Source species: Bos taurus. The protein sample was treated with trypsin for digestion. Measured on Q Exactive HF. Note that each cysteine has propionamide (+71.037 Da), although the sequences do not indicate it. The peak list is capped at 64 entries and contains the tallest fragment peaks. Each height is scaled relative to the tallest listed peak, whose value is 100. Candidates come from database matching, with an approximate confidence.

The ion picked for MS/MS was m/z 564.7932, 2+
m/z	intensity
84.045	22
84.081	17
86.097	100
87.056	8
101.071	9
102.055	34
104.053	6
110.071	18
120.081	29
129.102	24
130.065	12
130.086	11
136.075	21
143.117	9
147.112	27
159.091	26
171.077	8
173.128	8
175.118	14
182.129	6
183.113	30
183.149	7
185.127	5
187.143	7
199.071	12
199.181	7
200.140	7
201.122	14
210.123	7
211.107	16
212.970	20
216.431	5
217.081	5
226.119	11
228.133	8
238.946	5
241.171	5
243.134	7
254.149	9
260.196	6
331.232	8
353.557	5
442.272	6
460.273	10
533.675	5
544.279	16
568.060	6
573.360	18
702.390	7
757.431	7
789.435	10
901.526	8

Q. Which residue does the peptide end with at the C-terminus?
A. K = lysine.

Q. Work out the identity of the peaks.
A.
147.112 y1 +K
260.196 y2 +L
331.232 y3 +A
460.273 y4 +E
573.360 y5 +L
702.390 y6 +E
789.435 y7 +S
211.107 b2 +[Gln->pyro-Glu]-QV
129.102 y1-H2O
130.086 y1-NH3
442.272 y4-H2O
84.045 a1
183.113 a2
84.081 immonium K-NH3
86.097 immonium L/I
101.071 immonium Q
102.055 immonium E

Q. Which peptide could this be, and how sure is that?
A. [Gln->pyro-Glu]-QVESELEALK
Confidence: 0.99

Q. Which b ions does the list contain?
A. b2.

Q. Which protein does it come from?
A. Serine/threonine-protein kinase MRCK beta (CDC42BPB, E1BP72), residues 656 to 665.

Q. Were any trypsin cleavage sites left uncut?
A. No missed sites.